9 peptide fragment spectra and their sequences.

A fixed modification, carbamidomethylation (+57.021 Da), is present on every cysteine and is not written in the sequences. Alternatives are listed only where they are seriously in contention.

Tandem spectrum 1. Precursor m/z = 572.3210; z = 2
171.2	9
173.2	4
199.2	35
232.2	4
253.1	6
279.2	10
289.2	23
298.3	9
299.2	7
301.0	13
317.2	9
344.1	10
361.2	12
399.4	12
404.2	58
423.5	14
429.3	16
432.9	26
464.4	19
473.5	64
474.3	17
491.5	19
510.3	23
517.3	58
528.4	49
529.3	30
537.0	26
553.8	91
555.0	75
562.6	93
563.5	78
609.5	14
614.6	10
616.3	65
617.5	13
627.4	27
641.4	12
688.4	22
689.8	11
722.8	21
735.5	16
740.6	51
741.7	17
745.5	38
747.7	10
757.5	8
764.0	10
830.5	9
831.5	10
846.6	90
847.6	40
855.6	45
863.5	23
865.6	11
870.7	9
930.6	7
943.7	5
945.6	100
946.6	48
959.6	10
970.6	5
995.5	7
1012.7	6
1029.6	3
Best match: VVVTEVLDGGR, 99%
Share of listed intensity explained: 52%
Cleavages seen: 8 of 10
Fragment ions:
a2: 171.2
b2: 199.2
y2: 232.2
y3: 289.2
b3: 298.3
b4: 399.4
y4: 404.2
y9²⁺: 473.5
b5-H2O: 510.3
y5: 517.3
b5: 528.4
y6: 616.3
y6+i: 617.5
b6: 627.4
b7: 740.6
b7+i: 741.7
y7: 745.5
y8: 846.6
y8+i: 847.6
b8: 855.6
y9: 945.6
y9+i: 946.6

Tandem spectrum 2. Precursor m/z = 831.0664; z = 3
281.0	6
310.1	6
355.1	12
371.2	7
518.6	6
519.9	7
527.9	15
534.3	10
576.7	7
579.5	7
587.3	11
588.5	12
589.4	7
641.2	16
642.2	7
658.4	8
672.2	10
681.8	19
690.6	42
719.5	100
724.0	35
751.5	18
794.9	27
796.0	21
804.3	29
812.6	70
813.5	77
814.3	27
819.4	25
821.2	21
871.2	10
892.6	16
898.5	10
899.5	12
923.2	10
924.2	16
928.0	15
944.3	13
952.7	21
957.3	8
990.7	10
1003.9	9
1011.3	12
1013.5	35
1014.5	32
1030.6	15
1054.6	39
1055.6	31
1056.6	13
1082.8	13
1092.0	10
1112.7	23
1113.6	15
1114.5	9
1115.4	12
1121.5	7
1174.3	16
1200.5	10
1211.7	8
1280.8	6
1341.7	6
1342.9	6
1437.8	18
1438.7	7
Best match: NHPTLTINYPEVVDFYDYYK, 90%
Share of listed intensity explained: 40%
Cleavages seen: 9 of 19
Fragment ions:
y2: 310.1
b9²⁺: 527.9
b10²⁺: 576.7
y4: 588.5
b11²⁺: 641.2
b12²⁺: 690.6
y11²⁺: 719.5
y5: 751.5
b15²⁺: 871.2
y6: 898.5
b16²⁺: 952.7
y7: 1013.5
b9: 1054.6
b9+i: 1055.6
b18-H2O²⁺: 1082.8
b18²⁺: 1092.0
y8: 1112.7
y8+i: 1113.6
y9: 1211.7
b11: 1280.8
y11: 1437.8
y11+i: 1438.7

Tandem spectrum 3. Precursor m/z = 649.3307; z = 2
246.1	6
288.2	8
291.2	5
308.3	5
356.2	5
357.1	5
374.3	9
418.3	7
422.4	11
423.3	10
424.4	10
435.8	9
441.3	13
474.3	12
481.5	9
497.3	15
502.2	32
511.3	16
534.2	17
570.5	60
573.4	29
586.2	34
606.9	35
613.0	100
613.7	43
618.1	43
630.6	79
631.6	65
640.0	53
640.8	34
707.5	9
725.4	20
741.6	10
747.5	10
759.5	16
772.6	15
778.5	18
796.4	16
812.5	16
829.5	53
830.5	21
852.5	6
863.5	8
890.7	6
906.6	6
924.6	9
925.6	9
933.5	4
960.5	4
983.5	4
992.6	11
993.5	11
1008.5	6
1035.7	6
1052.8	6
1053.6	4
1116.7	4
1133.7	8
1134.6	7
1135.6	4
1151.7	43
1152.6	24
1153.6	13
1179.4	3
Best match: GTFYGQAAQQVK, 99%
Share of listed intensity explained: 41%
Cleavages seen: 9 of 11
Fragment ions:
y2: 246.1
b3-H2O: 288.2
y3-H2O: 356.2
y3: 374.3
a4: 441.3
y4: 502.2
y10²⁺: 570.5
y5: 573.4
precursor-H2O²⁺: 640.0
b7-H2O: 707.5
b7: 725.4
y7: 772.6
b8-H2O: 778.5
b8: 796.4
y8-NH3: 812.5
y8: 829.5
y8+i: 830.5
b9-H2O: 906.6
b9: 924.6
y9: 992.6
b11-H2O: 1133.7
b11: 1151.7
b11+i: 1152.6

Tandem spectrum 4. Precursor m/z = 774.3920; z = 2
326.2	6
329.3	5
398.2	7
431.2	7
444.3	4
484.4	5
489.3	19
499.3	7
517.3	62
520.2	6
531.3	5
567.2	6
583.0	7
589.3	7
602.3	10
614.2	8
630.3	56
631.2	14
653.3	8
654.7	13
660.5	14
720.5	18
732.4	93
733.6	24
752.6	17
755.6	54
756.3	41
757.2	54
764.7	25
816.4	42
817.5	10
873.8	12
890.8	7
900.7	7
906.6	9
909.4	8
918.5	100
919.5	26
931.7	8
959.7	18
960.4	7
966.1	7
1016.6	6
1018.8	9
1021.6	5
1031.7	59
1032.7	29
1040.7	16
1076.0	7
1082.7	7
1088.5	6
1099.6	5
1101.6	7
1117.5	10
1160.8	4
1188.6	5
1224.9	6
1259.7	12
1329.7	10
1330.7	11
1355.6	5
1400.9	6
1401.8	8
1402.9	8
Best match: [-17.0265]-QELYLWDSVAAAAK, 99%
Share of listed intensity explained: 58%
Cleavages seen: 9 of 13
Fragment ions:
a3: 326.2
y5: 431.2
a4: 489.3
b4-H2O: 499.3
b4: 517.3
a5: 602.3
b5: 630.3
b5+i: 631.2
y12²⁺: 654.7
y8: 732.4
y8+i: 733.6
b6: 816.4
b6+i: 817.5
y9: 918.5
y9+i: 919.5
y10: 1031.7
y10+i: 1032.7
b9-H2O: 1099.6
b9: 1117.5
b10: 1188.6
b11: 1259.7
b12: 1330.7
b13: 1401.8
b13+i: 1402.9

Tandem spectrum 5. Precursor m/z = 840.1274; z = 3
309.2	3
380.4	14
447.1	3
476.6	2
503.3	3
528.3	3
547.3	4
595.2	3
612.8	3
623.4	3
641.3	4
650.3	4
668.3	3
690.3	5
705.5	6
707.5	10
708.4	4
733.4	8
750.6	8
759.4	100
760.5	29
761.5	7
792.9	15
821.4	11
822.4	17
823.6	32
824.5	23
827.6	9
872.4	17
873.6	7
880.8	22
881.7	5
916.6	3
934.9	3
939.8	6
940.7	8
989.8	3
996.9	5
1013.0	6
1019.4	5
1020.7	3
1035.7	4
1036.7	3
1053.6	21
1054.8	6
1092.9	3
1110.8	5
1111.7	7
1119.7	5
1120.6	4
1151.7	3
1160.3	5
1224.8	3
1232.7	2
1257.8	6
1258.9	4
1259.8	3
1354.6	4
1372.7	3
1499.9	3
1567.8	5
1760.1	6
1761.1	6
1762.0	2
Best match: TVVDIIGELLGFNQFIPPFATAR, 90%
Share of listed intensity explained: 55%
Cleavages seen: 10 of 22
Fragment ions:
y7²⁺: 380.4
b5: 528.3
b6: 641.3
b14²⁺: 750.6
y7: 759.4
y7+i: 760.5
b15²⁺: 823.6
b8: 827.6
b16²⁺: 880.8
y17²⁺: 939.8
b9: 940.7
b10-H2O: 1035.7
b10-H2O+i: 1036.7
b10: 1053.6
b10+i: 1054.8
b11: 1110.8
b12: 1257.8
b12+i: 1258.9
b14: 1499.9
b16: 1760.1
b16+i: 1761.1

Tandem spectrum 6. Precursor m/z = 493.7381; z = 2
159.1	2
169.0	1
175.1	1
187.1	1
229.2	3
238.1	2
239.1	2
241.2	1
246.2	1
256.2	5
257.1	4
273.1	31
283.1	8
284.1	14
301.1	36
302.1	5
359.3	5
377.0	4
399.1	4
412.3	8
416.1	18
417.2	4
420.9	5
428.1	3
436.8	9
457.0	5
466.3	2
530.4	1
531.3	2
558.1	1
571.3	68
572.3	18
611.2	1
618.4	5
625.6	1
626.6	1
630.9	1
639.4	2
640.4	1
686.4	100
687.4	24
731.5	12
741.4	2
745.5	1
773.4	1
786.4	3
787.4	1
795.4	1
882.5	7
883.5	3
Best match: NWDPDLAR, 99%
Share of listed intensity explained: 77%
Cleavages seen: 4 of 7
Fragment ions:
imm W: 159.1
y2-NH3: 229.2
a2: 273.1
b2-H2O: 283.1
b2-NH3: 284.1
b2: 301.1
y3: 359.3
b3-NH3: 399.1
b3: 416.1
b3+i: 417.2
y7²⁺: 436.8
y5: 571.3
y5+i: 572.3
y6: 686.4
y6+i: 687.4

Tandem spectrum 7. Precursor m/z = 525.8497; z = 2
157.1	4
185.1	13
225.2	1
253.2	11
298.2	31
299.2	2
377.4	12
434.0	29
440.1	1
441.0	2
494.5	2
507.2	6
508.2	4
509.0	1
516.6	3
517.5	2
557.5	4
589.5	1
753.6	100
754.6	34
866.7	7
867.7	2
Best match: ALLPVPVTIK, 90%
Share of listed intensity explained: 87%
Cleavages seen: 3 of 9
Fragment ions:
a2: 157.1
b2: 185.1
b3: 298.2
b4-H2O or y7²⁺: 377.4
y8²⁺: 434.0
b5: 494.5
y5: 557.5
y7: 753.6
y7+i: 754.6
y8: 866.7
y8+i: 867.7

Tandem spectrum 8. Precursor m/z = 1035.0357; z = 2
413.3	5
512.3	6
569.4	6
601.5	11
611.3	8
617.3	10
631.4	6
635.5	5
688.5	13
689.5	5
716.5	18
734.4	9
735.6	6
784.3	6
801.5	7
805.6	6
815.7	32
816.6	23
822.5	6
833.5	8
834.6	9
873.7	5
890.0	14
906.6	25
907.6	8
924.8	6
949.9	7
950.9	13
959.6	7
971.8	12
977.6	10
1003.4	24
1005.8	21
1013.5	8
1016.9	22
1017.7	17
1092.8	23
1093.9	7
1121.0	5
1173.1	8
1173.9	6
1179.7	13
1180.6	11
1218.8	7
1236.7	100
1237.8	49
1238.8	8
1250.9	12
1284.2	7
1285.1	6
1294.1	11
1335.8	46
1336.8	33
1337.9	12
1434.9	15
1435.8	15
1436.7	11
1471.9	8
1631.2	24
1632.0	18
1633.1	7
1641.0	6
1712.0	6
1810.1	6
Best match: FGSFPVVVGSSVEM[+15.9949]AEAVLK, 90%
Share of listed intensity explained: 60%
Cleavages seen: 9 of 19
Fragment ions:
b6-H2O: 617.3
b6: 635.5
b7-H2O: 716.5
b7: 734.4
a8: 805.6
b8-H2O or y16²⁺: 815.7
b8: 833.5
y8: 906.6
y8+i: 907.6
b10-H2O: 959.6
b10: 977.6
y9: 1005.8
y10: 1092.8
y10+i: 1093.9
y11: 1179.7
y11+i: 1180.6
y12-H2O: 1218.8
y12: 1236.7
y12+i: 1237.8
y13: 1335.8
y13+i: 1336.8
y14: 1434.9
y14+i: 1435.8
y16: 1631.2
y16+i: 1632.0
b18: 1810.1

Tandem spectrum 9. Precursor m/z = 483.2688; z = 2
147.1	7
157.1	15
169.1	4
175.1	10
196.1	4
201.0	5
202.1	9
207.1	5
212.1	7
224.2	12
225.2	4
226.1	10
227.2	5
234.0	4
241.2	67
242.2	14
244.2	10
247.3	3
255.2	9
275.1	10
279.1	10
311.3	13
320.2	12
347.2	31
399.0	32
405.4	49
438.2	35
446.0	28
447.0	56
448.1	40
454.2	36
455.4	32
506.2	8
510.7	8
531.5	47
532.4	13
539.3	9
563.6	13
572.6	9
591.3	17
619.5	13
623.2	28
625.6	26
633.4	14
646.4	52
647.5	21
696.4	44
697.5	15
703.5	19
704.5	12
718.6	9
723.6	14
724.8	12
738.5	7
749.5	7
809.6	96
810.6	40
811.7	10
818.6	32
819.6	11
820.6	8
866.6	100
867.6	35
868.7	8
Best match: VGYDAISLK, 99%
Share of listed intensity explained: 40%
Cleavages seen: 7 of 8
Fragment ions:
y1: 147.1
b2: 157.1
b3: 320.2
y3: 347.2
y7²⁺: 405.4
b5: 506.2
y5: 531.5
y5+i: 532.4
a6: 591.3
y6: 646.4
y6+i: 647.5
y7: 809.6
y7+i: 810.6
y8: 866.6
y8+i: 867.6

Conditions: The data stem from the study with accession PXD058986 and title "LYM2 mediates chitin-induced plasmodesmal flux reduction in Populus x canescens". Material from Populus tremula x Populus alba was analysed. Digestion was done with trypsin. MS instrument: LTQ Orbitrap Velos. Low-resolution MS/MS; allow 0.5 m/z on fragment masses.